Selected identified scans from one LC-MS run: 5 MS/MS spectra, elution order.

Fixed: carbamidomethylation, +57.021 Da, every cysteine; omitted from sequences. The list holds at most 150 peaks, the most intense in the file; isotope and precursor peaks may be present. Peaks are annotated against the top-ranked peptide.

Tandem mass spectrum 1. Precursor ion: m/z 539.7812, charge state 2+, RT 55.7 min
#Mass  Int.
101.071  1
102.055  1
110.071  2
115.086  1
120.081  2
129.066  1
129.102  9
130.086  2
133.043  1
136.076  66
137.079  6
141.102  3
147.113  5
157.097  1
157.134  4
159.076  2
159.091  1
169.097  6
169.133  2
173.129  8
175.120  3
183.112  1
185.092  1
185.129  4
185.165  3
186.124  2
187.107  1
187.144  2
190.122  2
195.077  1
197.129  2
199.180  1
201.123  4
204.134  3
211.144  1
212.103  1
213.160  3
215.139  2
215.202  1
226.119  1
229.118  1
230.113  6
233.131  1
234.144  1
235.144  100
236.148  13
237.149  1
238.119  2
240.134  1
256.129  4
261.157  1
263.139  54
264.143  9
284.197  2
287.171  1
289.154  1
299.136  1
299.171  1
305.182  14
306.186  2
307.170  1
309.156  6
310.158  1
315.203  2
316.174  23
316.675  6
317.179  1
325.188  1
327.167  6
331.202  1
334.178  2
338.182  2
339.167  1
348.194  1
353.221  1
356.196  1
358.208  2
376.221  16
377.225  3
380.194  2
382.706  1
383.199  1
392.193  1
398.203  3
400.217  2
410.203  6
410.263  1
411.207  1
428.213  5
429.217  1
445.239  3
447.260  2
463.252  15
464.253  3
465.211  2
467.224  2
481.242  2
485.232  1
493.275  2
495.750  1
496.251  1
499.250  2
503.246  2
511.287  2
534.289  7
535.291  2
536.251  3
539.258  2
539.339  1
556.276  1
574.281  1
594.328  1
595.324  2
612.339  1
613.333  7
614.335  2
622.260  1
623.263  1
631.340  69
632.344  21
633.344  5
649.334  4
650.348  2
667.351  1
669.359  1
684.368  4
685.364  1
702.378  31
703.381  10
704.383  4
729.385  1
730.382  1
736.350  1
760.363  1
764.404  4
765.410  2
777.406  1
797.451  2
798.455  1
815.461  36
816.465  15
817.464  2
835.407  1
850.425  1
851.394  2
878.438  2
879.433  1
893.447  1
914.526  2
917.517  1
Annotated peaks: 147.11 (y1) | 234.14 (y2) | 305.18 (y3) | 465.21 (y4) | 536.25 (y5) | 649.33 (y6) | 878.44 (y8) | 201.12 (b2) | 129.10 (y1-H2O) | 130.09 (y1-NH3) | 287.17 (y3-H2O) | 760.36 (y7-NH3) | 380.19 (y7-H2O(2+)) | 183.11 (b2-H2O) | 173.13 (a2) | 101.07 (imm(Q)) | 133.04 (imm(C(cam))) | 306.19 (y3 isotope)
Matches:
1. SLTQLACASK (0.90)
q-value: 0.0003
Order not fixed by the main ion series: S1-L2, T3-Q4
Apparently also in the isolation window: YVIAPASATGK, charge 2, m/z 539.30; its peaks: 204.13 (y2) | 263.14 (b2) | 376.22 (b3) | 447.26 (b4) | 463.25 (y5) | 534.29 (y6) | 631.34 (y7) | 702.38 (b7) | 815.46 (y9) | 914.53 (y10)

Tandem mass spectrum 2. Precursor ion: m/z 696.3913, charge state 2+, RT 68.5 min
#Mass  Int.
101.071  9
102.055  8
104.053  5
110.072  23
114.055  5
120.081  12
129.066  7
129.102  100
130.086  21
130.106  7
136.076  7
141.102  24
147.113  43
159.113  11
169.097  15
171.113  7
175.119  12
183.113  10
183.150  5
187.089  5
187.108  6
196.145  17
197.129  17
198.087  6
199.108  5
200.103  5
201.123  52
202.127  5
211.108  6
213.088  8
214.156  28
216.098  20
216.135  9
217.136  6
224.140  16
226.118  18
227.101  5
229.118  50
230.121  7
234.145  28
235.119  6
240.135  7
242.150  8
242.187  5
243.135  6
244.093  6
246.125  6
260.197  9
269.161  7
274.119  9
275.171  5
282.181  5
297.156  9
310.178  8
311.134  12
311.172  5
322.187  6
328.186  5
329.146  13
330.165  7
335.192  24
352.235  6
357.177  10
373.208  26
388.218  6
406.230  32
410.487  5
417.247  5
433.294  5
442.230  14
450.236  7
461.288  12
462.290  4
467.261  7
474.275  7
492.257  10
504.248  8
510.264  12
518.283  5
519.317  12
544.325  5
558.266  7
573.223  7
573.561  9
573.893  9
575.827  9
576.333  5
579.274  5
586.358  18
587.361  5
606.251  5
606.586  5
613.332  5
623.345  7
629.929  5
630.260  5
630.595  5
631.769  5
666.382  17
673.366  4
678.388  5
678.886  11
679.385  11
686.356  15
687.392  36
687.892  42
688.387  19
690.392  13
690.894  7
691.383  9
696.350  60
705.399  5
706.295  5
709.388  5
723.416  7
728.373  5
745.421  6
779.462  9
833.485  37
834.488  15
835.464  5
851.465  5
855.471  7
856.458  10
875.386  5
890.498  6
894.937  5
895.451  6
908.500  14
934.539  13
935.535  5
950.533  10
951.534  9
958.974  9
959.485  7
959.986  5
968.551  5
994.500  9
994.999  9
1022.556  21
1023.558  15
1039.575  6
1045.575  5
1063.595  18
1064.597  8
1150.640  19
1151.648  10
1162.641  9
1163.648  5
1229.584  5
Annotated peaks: 147.11 (y1) | 234.15 (y2) | 335.19 (y3) | 406.23 (y4) | 519.32 (y5) | 666.38 (y6) | 779.46 (y7) | 1022.56 (y9) | 1150.64 (y10) | 575.83 (y10(2+)) | 242.15 (b2) | 613.33 (b5) | 623.35 (b11(2+)) | 129.10 (y1-H2O) | 130.09 (y1-NH3) | 216.14 (y2-H2O) | 388.22 (y4-H2O) | 890.50 (y8-H2O) | 224.14 (b2-H2O) | 352.24 (b3-H2O) | 467.26 (b4-NH3) | 709.39 (b6-NH3) | 855.47 (b7-H2O) | 856.46 (b7-NH3) | 968.55 (b8-H2O) | 101.07 (a1) | 214.16 (a2) | 687.39 (precursor-H2O(2+)) | 357.18 (internal NEL) | 373.21 (internal IATS) | 504.25 (internal NELF) | 102.06 (imm(E)) | 120.08 (imm(F)) | 130.11 (y1-H2O isotope) | 576.33 (y10(2+) isotope) | 687.89 (precursor-H2O(2+) isotope) | 688.39 (precursor-H2O(2+) 2nd isotope) | 1023.56 (y9 isotope) | 1151.65 (y10 isotope)
Matches:
1. QLKNELFIATSK (0.90)
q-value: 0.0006
Order not fixed by the main ion series: Q1-L2, N4-E5

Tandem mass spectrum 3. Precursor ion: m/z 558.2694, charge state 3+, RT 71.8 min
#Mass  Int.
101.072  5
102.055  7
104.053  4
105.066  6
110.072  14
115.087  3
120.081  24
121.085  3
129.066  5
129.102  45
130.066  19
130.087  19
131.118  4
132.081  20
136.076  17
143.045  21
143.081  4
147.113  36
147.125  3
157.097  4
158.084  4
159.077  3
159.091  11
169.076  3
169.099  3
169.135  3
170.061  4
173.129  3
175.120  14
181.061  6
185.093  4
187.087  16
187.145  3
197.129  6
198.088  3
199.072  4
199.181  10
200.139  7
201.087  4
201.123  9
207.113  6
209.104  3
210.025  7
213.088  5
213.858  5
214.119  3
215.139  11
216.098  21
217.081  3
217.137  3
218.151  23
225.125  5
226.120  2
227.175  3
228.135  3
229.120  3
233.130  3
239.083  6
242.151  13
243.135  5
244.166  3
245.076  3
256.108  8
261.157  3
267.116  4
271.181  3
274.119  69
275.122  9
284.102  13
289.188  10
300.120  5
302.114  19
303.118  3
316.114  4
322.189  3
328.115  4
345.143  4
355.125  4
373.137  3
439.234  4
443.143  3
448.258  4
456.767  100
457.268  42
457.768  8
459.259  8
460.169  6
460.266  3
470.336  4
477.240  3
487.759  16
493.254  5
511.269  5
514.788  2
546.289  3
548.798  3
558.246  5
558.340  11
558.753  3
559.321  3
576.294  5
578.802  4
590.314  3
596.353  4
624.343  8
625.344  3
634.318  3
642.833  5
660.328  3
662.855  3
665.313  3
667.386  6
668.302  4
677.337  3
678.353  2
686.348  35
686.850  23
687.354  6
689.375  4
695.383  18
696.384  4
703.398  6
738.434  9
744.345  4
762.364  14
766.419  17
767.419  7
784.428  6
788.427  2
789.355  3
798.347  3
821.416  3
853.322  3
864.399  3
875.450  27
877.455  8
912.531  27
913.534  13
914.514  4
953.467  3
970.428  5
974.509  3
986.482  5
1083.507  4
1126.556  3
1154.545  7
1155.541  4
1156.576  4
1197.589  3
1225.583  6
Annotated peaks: 147.11 (y1) | 218.15 (y2) | 289.19 (y3) | 912.53 (y8) | 456.77 (y8(2+)) | 578.80 (y10(2+)) | 642.83 (y11(2+)) | 686.35 (y12(2+)) | 302.11 (b2) | 129.10 (y1-H2O) | 130.09 (y1-NH3) | 200.14 (y2-H2O) | 201.12 (y2-NH3) | 448.26 (y8-NH3(2+)) | 634.32 (y11-NH3(2+)) | 677.34 (y12-H2O(2+)) | 284.10 (b2-H2O) | 274.12 (a2) | 345.14 (internal SQE) | 355.13 (internal QED-H2O) | 373.14 (internal QED) | 460.17 (internal SQED) | 624.34 (internal PREQL) | 695.38 (internal PREQLA) | 101.07 (imm(Q)) | 102.06 (imm(E)) | 159.09 (imm(W)) | 275.12 (a2 isotope) | 303.12 (b2 isotope) | 457.27 (y8(2+) isotope) | 457.77 (y8(2+) 2nd isotope) | 625.34 (internal PREQL isotope) | 686.85 (y12(2+) isotope) | 687.35 (y12(2+) 2nd isotope) | 696.38 (internal PREQLA isotope) | 913.53 (y8 isotope)
Matches:
1. DWSQEDPREQLAAK (0.99)
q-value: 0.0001
Order not fixed by the main ion series: D1-W2, E5-D6, P7-L11

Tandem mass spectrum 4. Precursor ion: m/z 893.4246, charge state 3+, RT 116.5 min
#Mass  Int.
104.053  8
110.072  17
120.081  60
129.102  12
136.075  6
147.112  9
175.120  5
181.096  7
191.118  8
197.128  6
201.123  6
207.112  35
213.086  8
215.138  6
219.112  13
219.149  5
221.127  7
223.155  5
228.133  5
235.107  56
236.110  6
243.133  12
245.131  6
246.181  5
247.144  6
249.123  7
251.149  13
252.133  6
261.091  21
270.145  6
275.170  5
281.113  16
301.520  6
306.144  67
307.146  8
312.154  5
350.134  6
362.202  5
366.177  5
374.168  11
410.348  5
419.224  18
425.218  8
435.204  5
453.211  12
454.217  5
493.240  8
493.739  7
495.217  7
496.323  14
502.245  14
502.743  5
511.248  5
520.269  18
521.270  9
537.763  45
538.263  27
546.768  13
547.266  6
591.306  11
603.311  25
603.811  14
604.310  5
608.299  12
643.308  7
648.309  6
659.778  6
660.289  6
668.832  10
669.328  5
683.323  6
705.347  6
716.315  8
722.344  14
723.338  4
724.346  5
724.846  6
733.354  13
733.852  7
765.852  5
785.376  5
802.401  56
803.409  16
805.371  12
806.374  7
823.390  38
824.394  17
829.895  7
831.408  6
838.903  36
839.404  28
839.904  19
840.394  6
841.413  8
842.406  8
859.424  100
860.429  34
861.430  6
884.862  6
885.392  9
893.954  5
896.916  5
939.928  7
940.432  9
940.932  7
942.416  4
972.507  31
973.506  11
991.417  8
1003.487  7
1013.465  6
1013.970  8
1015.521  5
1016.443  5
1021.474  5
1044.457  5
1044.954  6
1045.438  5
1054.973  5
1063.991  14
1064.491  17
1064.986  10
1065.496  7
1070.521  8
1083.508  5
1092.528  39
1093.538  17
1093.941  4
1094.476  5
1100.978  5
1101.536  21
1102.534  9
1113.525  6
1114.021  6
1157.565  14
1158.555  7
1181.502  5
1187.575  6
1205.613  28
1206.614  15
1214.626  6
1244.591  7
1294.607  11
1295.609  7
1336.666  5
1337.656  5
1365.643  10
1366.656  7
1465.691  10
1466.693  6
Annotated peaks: 147.11 (y1) | 246.18 (y2) | 496.32 (y4) | 1070.52 (y9) | 1157.57 (y10) | 1294.61 (y11) | 1365.64 (y12) | 683.32 (y12(2+)) | 838.90 (y15(2+)) | 939.93 (y17(2+)) | 1013.47 (y18(2+)) | 1063.99 (y19(2+)) | 1113.53 (y20(2+)) | 235.11 (b2) | 306.14 (b3) | 453.21 (b4) | 129.10 (y1-H2O) | 724.35 (y13-NH3(2+)) | 829.90 (y15-H2O(2+)) | 1054.97 (y19-H2O(2+)) | 435.20 (b4-H2O) | 207.11 (a2) | 425.22 (a4) | 312.15 (internal PDV) | 350.13 (internal FSD) | 366.18 (internal FAF) | 419.22 (internal AFVT) | 495.22 (internal EDHI) | 110.07 (imm(H)) | 120.08 (imm(F)) | 236.11 (b2 isotope) | 307.15 (b3 isotope) | 454.22 (b4 isotope) | 724.85 (y13-NH3(2+) isotope) | 839.40 (y15(2+) isotope) | 839.90 (y15(2+) 2nd isotope) | 940.43 (y17(2+) isotope) | 940.93 (y17(2+) 2nd isotope) | 1013.97 (y18(2+) isotope) | 1064.49 (y19(2+) isotope) | 1064.99 (y19(2+) 2nd isotope) | 1065.50 (y19(2+) 3rd isotope) | 1114.02 (y20(2+) isotope) | 1295.61 (y11 isotope) | 1366.66 (y12 isotope)
Matches:
1. SFAFVTFSDPDVAHSLCGEDHIVK (0.99)
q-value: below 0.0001
Order not fixed by the main ion series: S1-F2, S8-D9, P10-V12, L16-D20, H21-I22

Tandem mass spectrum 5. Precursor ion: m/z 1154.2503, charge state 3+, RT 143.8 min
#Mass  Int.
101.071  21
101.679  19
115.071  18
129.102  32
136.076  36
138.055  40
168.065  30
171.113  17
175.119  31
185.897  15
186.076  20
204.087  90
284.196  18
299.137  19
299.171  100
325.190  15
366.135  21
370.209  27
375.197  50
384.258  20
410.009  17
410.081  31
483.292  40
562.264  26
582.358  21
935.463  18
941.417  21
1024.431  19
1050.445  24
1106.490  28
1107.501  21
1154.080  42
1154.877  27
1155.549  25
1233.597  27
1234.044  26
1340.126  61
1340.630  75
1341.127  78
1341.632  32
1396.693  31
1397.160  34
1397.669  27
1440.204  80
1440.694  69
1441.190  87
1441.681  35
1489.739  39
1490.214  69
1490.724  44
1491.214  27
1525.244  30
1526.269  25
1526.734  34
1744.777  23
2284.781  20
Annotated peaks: 175.12 (y1) | 375.20 (y3) | 1106.49 (y10) | 1744.78 (y16) | 941.42 (y17(2+)) | 1233.60 (y22(2+)) | 1340.13 (y25(2+)) | 1396.69 (y26(2+)) | 1440.20 (y27(2+)) | 1489.74 (y28(2+)) | 1525.24 (y29(2+)) | 171.11 (b2) | 299.17 (b3) | 483.29 (b5) | 582.36 (b6) | 284.20 (internal LAV) | 370.21 (internal GQLA) | 101.07 (imm(Q)) | 1107.50 (y10 isotope) | 1340.63 (y25(2+) isotope) | 1341.13 (y25(2+) 2nd isotope) | 1341.63 (y25(2+) 3rd isotope) | 1440.69 (y27(2+) isotope) | 1441.19 (y27(2+) 2nd isotope) | 1441.68 (y27(2+) 3rd isotope)
Matches:
1. LGQLAVSLGGVETLLQHPATMTHGPMIMSDAER (0.90)
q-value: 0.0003
Order not fixed by the main ion series: L1-G2, G9-V11, E12-Q16, P18-H23, G24-D30, A31-E32

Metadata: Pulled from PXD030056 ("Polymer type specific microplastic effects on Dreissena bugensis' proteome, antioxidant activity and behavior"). The sample was taken from Dreissena rostriformis bugensis. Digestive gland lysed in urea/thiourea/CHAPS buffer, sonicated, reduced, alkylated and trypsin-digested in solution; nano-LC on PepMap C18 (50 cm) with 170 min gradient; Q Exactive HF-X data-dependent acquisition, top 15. Sample conditions: material: digestive gland. The protease used was trypsin. The experiment used Q Exactive HF-X as its mass spectrometer.